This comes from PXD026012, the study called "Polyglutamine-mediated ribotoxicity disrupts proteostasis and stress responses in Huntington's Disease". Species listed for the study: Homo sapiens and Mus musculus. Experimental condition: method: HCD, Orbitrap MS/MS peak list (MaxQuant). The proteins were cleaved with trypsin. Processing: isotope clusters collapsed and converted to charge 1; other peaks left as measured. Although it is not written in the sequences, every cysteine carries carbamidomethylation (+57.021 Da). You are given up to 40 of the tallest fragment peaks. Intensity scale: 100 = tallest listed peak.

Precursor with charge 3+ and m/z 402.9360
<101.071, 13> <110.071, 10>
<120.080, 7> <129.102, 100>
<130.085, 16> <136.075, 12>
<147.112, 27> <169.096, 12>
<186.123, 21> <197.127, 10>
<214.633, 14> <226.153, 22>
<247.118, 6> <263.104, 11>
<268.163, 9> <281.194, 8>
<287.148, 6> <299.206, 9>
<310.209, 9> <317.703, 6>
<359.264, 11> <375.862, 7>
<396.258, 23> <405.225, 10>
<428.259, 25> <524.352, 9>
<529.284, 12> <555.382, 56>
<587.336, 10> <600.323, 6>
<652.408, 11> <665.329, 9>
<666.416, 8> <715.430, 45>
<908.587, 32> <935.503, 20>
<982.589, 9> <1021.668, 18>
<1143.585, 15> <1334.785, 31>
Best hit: GKLPKQPVIVK
Estimated probability: 99%
Other candidates: nothing close
PTMs: none; Molecular formula: C57H103N15O13; Calculated mass: 1205.7860 Da; Error: +0.2 ppm; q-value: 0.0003; Neutral mass: 1205.786 Da; Order not shown by the fragments: G1-K2, P7-V8, I9-V10
Fragment assignments: y1 (147.112), y3 (359.264), y5 (555.382), y8 (908.587), y9 (1021.668), b2 (186.123), b3 (299.206), b4 (396.258), b5 (524.352), b6 (652.408), y1-18 (129.102), y1-17 (130.085), y6-17 (666.416), b2-17 (169.096), b3-18 (281.194), b6-18(2+) (317.703), internal-PVI (310.209), imm Q (101.071)